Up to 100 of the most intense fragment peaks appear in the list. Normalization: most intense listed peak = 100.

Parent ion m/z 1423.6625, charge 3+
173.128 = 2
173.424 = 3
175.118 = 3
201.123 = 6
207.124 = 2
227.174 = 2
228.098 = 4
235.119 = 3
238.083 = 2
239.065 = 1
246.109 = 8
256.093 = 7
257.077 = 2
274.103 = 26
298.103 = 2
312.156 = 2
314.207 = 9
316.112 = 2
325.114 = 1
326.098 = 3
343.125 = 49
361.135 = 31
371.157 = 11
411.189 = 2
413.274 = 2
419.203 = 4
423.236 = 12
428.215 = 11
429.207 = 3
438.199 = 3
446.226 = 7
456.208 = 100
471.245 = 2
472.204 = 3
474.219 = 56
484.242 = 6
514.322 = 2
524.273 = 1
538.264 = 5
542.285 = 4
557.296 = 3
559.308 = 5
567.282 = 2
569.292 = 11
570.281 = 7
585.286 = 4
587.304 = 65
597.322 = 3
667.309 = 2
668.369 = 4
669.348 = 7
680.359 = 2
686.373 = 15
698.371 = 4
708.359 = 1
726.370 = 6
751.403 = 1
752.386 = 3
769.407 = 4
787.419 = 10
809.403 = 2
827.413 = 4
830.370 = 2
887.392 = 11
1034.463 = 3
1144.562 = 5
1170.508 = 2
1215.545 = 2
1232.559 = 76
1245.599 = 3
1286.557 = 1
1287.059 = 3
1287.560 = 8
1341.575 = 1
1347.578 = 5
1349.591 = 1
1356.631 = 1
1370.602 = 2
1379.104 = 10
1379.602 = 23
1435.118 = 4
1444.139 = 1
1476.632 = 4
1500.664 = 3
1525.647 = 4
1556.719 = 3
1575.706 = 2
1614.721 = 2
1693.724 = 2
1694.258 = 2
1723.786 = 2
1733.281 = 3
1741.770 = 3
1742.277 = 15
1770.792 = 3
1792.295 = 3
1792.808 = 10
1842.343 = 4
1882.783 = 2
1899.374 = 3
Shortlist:
1) (cam)-SESLLVTPSADILEPSPHPDMLC(cam)FVEDPTFGYEDFTR | leaning
Neutral mass: 4267.966 Da
Interpreted peaks: 173.128 SL-28 internal | 175.118 y1 | 201.123 SL internal | 207.124 PH-28 internal | 227.174 LL internal | 235.119 PH internal | 246.109 a2 | 256.093 b2-18 | 274.103 b2 | 314.207 SLL internal | 343.125 b3-18 | 361.135 b3 | 371.157 PSAD internal | 411.189 EPSP internal | 413.274 SLLV internal | 419.203 PSPH internal | 423.236 y3 | 446.226 a4 | 456.208 b4-18 | 471.245 DILE internal | 474.219 b4 | 484.242 PSADI internal | 538.264 y4 | 559.308 a5 | 569.292 b5-18 | 587.304 b5 | 597.322 PSADIL internal | 667.309 y5 | 668.369 b6-18 | 686.373 b6 | 769.407 b7-18 | 787.419 b7 | 830.370 y6 | 887.392 y7 | 1034.463 y8 | 1215.545 y10-17 | 1232.559 y10 | 1287.059 y21^2+ | 1287.560 y21^2+ isotope | 1347.578 y11 | 1370.602 y23-17^2+ | 1379.104 y23^2+ | 1379.602 y23^2+ isotope | 1435.118 y24-17^2+ | 1476.632 y12 | 1556.719 y26^2+ | 1575.706 y13 | 1733.281 y30-17^2+ | 1741.770 y30^2+ | 1792.295 y31^2+ | 1792.808 b32-18^2+ | 1882.783 y15

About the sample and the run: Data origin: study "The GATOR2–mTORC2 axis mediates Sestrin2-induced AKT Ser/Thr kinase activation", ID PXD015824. The sample under study is from Homo sapiens. Conditions of this sample: strain: HepG2; material: cell lysate; extract: anti-Flag pull-down; time: 24 h after adenovirus. Digestion was done with trypsin. Instrument: Orbitrap Fusion, HCD.